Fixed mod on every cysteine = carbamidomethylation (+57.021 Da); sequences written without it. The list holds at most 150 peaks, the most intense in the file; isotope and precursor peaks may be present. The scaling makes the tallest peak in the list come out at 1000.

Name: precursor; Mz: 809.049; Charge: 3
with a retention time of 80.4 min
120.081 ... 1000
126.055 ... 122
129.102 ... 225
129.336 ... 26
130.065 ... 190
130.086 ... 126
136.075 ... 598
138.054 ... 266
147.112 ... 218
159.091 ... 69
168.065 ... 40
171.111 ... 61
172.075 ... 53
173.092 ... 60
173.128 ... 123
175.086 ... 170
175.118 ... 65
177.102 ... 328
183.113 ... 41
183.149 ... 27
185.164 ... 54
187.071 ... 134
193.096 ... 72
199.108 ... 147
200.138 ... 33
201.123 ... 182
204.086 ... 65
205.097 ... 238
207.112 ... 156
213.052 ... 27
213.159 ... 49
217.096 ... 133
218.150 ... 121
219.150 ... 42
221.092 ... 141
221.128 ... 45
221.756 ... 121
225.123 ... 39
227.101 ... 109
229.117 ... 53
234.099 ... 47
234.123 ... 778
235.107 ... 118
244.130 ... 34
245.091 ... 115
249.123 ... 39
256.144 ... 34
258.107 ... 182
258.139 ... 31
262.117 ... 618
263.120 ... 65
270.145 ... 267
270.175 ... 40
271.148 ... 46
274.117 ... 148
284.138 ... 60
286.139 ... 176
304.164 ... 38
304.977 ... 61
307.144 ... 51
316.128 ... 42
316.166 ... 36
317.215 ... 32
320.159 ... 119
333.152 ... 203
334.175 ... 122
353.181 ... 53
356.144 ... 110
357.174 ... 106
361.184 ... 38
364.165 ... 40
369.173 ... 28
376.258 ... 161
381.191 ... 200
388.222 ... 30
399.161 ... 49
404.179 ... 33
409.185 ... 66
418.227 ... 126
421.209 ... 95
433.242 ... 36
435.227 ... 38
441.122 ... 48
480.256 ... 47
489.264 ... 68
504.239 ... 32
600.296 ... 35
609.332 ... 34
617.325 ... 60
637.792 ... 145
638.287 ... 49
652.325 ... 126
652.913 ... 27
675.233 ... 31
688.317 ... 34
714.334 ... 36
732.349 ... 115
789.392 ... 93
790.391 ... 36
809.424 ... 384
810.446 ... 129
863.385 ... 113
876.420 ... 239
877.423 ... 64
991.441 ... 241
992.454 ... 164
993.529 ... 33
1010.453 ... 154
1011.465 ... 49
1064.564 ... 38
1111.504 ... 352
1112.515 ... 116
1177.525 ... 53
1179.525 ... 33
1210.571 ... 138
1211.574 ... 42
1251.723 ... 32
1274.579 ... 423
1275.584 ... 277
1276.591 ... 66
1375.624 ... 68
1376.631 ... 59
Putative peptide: NFAGEVLGYVTPWN[Deamidated]SHGYDVAK
P(correct): 98%
Other contenders: none in contention
Mods: deamidation on N14
Formula: C112H157N27O34
Bonds covered: 12 of 21
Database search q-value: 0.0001
Protein's organism: Mus musculus
Precursor neutral mass: 2424.125 Da
Annotation: 120.081: F immonium, 129.102: y_1-H2O, 130.086: y_1-NH3, 136.075: Y immonium, 147.112: y_1, 159.091: W immonium, 171.111: int(LG), 185.164: int(VL-CO), 187.071: int(GE), 193.096: int(GY-CO), 199.108: int(TP), 200.138: y_2-H2O, 201.123: y_2-NH3, 213.159: int(VL), 218.150: y_2, 221.092: int(GY), 229.117: int(EV), 234.123: a_2, 245.091: b_2-NH3, 256.144: int(PW-CO), 258.107: int(AGE), 262.117: b_2, 263.120: b_2 13C, 284.138: int(PW), 286.139: int(GEV), 316.128: b_3-NH3, 317.215: y_3, 320.159: int(GYV), 333.152: b_3, 334.175: int(LGY), 357.174: int(AGEV), 421.209: int(GYVT), 433.242: int(VLGY), 637.792: y_11++, 652.325: y_6, 688.317: y_12++, 789.392: y_7, 790.391: y_7 13C, 876.420: y_8, 877.423: y_8 13C, 991.441: y_9, 1177.525: y_10, 1274.579: y_11, 1275.584: y_11 13C, 1276.591: y_11 13C2, 1375.624: y_12, 1376.631: y_12 13C

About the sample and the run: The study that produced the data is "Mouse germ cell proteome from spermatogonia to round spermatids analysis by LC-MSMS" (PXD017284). Sampled organism(s): Mus musculus. Experimental condition: material: male germ cells; fraction: fraction 3. Enzymatic digestion was performed using trypsin. Spectra from Q Exactive HF, fragmentation method HCD.